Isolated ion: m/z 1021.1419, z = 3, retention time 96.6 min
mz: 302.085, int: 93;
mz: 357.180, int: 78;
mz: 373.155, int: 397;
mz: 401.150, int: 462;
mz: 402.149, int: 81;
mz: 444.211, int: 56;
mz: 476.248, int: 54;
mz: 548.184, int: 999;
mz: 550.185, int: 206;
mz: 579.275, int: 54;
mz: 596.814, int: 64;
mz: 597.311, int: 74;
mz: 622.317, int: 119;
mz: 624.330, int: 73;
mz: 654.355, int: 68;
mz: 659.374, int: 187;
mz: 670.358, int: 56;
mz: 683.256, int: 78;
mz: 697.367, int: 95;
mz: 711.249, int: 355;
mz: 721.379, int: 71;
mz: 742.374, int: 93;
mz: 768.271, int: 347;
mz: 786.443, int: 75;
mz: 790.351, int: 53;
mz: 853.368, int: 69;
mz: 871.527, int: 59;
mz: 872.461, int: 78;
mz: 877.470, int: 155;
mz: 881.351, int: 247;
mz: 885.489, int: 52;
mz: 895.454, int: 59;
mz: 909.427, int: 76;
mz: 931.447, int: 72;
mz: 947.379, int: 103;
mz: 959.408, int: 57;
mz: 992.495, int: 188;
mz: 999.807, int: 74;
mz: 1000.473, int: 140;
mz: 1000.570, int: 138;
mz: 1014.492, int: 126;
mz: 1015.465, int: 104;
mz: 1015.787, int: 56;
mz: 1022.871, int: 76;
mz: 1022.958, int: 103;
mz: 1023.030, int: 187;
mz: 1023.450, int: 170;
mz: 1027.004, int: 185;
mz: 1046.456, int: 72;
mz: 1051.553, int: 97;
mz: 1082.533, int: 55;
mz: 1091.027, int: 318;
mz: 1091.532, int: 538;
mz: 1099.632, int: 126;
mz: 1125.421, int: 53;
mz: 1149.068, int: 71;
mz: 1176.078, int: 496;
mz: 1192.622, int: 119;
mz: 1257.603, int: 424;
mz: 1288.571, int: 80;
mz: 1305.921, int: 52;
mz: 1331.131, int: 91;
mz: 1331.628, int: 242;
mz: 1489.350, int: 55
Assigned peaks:
mz,ion
622.317,y4
721.379,y5
877.470,y7
992.495,y8
1192.622,y10
596.814,y10 2+
1091.027,y19 2+
1176.078,y21 2+
1257.603,y22 2+
548.184,b4
711.249,b5
768.271,b6
881.351,b7
1125.421,b9
683.256,a5
1015.465,prec-NH3 3+
444.211,internal QDTV
597.311,y10 2+ M+1
1091.532,y19 2+ M+1
Ranking:
1) (+27.99)-C(+71.04)DVMYGIEDTQDTVSLTVDGVVFHYR, doubtful

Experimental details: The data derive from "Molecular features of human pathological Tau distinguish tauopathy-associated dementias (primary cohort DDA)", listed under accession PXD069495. Source organism: Homo sapiens. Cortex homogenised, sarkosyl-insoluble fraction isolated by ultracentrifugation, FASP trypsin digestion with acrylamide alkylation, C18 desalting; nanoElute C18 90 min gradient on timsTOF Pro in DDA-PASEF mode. Conditions of this sample: material: cerebral cortex; clinical group: chronic traumatic encephalopathy; extract: sarkosyl-insoluble fraction. Proteins were subjected to digestion with trypsin. The spectra were recorded on timsTOF Pro.